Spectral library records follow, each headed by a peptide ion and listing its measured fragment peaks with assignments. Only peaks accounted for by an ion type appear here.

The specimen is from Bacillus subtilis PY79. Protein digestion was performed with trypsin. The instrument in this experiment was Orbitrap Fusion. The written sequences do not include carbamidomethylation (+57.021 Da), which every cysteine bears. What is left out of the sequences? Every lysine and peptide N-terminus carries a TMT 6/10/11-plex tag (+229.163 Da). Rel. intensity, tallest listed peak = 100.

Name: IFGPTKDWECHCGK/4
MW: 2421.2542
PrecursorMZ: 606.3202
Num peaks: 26
110.07 43 imm. H
133.04 6 imm. C(cam)
159.09 11 imm. W
230.17 48 intact tag
270.10 4 internal CH-CO
298.10 9 internal CH
315.26 13 a1
343.26 17 b1
376.28 18 y1
433.30 54 y2
490.32 11 b2
547.35 15 b3
593.33 76 y3
730.39 29 y4
890.42 15 y5
1102.71 12 b6
1199.72 6 b7-H2O
1205.54 6 y7
1217.73 100 b7
1375.82 14 a8
1403.81 30 b8
1504.86 27 a9
1532.86 71 b9
1664.89 30 a10
1692.89 24 b10
2080.02 9 y13
Reliability: 99%